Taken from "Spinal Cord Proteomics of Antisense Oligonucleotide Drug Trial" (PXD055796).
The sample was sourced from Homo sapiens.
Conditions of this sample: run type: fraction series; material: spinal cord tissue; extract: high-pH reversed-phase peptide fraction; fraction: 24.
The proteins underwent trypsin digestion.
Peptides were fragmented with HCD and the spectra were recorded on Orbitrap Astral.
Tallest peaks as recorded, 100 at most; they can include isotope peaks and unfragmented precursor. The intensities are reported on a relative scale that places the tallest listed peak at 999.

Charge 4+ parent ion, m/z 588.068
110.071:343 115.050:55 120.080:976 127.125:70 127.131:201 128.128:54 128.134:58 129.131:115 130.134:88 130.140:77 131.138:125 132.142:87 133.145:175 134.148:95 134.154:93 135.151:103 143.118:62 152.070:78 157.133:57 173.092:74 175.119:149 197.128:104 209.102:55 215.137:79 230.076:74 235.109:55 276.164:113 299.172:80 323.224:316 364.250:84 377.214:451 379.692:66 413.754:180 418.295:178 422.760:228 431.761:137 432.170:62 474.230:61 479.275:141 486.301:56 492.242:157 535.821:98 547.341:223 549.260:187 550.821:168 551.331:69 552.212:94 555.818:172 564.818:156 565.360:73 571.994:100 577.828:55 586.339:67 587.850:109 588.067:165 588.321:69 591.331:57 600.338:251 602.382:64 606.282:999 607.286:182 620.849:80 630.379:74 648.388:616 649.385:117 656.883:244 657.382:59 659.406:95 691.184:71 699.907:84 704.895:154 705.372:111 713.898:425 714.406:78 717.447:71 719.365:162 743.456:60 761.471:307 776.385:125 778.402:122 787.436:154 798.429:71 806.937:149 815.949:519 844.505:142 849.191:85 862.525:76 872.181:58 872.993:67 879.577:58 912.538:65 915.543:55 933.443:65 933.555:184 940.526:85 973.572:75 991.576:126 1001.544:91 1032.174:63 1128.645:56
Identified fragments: immonium H (110.071), int(GG) (115.050), immonium F (120.080), tag reporter (127.125), tag reporter (127.131), tag reporter (128.128), tag reporter (128.134), tag reporter (129.131), tag reporter (130.134), tag reporter (130.140), tag reporter (131.138), tag reporter (132.142), tag reporter (133.145), tag reporter (134.148), tag reporter (134.154), tag reporter (135.151), y(1) (175.119), int(HA) (209.102), int(GGD) (230.076), int(FS) (235.109), y(2) (276.164), int(ALN) (299.172), y(3) (377.214), y(8)-H2O²⁺ (379.692), y(4)-H2O (474.230), y(4) (492.242), b(2) (547.341), y(5) (549.260), b(7)-H2O²⁺ (555.818), b(7)²⁺ (564.818), prec⁴⁺ (588.067), prec⁴⁺ 13C (588.321), b(8)-H2O²⁺ (591.331), b(8)²⁺ (600.338), y(6) (606.282), y(6) 13C (607.286), b(9)²⁺ (656.883), b(9)²⁺ 13C (657.382), b(10)-H2O²⁺ (704.895), b(10)²⁺ (713.898), b(10)²⁺ 13C (714.406), y(7) (719.365), y(8) (776.385), b(11)²⁺ (787.436), b(12)-H2O²⁺ (806.937), b(12)²⁺ (815.949), b(6)-H2O (973.572), b(6) (991.576), b(7) (1128.645)
Top hit: (tmtpro)-ELFSPLHALNFGIGGDTTR
Confidence: confident, 98%
Also possible: nothing close
Mods: a TMTpro tag on the N-terminus; Molecular formula: C100[13C]7H166N26[15N]2O31; Theoretical neutral mass: 2348.2449 Da; Matched intensity: 61%; Bonds covered: 14 of 18; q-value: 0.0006; Source protein: Platelet-activating factor acetylhydrolase IB subunit alpha2 (PAFAH1B2, P68402); Residues: 61-79; Species: Homo sapiens; Measured neutral mass: 2348.243 Da; Residues the ladder does not order: E1-L2, F3-L6